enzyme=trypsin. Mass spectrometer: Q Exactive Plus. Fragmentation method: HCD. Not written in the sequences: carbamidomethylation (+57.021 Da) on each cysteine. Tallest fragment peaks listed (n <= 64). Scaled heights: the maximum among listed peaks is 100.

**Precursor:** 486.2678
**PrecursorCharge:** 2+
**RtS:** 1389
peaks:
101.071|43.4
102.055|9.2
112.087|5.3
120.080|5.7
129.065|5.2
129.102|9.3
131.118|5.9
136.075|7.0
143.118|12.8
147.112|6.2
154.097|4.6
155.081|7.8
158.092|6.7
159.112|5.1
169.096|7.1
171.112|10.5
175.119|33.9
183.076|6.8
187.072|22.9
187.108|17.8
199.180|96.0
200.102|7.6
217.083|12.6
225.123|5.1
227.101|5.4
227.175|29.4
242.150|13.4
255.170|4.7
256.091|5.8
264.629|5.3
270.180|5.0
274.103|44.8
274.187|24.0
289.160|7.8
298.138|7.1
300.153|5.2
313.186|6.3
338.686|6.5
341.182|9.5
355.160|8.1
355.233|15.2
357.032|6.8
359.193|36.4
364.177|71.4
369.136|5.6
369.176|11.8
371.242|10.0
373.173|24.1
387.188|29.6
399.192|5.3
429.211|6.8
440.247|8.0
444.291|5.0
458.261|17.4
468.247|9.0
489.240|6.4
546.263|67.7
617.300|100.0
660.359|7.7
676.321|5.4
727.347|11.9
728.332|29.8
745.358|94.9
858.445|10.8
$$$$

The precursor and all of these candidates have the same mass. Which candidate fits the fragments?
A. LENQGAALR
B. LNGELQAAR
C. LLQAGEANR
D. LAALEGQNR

Choice C, LLQAGEANR. Matching the b and y ions to the spectrum gives 2 for A, 2 for B, 9 for C and 3 for D.

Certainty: very strong
Interpreted peaks:
101.071	imm Q
102.055	imm E
112.087	imm R-17
129.065	int(AG)
158.092	y1-17
175.119	y1
187.072	int(GE)
199.180	a2
200.102	int(QA)
227.175	b2
242.150	int(LQ)
264.629	y5-18^2+
289.160	y2
313.186	int(LQA)
355.233	b3
364.177	y7-18^2+
489.240	y4
546.263	y5
617.300	y6
727.347	y7-18
728.332	y7-17
745.358	y7
858.445	y8